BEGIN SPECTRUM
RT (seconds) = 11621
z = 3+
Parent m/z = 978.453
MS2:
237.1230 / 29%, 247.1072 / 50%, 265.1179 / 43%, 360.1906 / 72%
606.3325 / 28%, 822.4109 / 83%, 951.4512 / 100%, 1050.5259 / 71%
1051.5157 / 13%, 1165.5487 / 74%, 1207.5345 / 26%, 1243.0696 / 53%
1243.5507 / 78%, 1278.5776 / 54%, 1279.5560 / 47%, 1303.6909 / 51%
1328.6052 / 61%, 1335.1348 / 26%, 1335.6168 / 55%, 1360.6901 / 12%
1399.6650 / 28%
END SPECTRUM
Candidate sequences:
- YTLAADMTHEIC[Carbamidomethyl]KAYDVESEGGVAFR | 90%
Elemental formula: C127H193N33O43S2 | Monoisotopic mass: 2932.3371 Da | Backbone bonds with an ion: 11 of 25 | Measured neutral mass: 2932.337 Da
Assignments:
- a2, 237.12
- b2-H2O, 247.11
- b2, 265.12
- b3-H2O, 360.19
- y6, 606.33
- y8, 822.41
- y9, 951.45
- y10, 1050.53
- y11, 1165.55
- y21++, 1207.53
- y22++, 1243.07
- y23++, 1278.58
- y12, 1328.61
- y24++, 1335.13
- y13, 1399.67

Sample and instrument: The sample comes from Pseudomonas putida KT2440. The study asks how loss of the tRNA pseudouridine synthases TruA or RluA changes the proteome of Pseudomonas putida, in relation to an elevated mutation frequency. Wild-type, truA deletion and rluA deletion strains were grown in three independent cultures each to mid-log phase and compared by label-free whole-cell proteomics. Sample conditions: strain: PaW85 (KT2440 isogenic); material: whole cells; genotype: truA deletion; medium: M9 glucose + casamino acids; time: mid-log phase. Proteins were digested with trypsin. Mass spectrometer: LTQ Orbitrap XL.